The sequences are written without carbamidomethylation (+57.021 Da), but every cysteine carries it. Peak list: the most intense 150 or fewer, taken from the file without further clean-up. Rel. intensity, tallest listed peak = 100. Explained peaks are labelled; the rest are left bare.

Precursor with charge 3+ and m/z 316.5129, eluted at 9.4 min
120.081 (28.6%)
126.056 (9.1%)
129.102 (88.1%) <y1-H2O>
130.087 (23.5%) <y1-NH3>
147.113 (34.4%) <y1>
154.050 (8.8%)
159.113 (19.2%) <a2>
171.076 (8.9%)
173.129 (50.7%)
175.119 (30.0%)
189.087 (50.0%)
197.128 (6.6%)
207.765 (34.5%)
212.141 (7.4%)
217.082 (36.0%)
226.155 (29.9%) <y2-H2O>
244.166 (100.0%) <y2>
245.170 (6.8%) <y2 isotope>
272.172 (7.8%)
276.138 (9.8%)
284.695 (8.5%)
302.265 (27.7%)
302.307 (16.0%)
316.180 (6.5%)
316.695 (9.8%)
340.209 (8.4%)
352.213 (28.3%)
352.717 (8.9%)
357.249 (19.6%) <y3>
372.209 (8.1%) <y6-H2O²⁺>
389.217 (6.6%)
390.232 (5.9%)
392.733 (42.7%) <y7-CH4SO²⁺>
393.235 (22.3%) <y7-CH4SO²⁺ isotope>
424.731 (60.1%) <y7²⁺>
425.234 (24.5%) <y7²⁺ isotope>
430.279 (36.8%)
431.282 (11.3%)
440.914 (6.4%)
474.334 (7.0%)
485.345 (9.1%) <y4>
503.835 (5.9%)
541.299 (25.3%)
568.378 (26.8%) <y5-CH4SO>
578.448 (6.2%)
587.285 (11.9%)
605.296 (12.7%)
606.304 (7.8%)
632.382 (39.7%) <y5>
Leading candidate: VSEM(ox)KLPK [99%]
Explained intensity: 50%; Bonds covered: 6 of 7; From protein: Periaxin (PRX, Q9BXM0); Species: Homo sapiens; Neutral mass: 946.517 Da; Order taken from the database: S2-E3

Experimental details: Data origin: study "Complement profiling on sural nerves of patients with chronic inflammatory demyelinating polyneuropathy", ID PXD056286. The sample was sourced from Homo sapiens. Sample details: material: sural nerve. Enzyme used for proteolysis: trypsin. The instrument was Q Exactive HF, and the fragmentation method was HCD.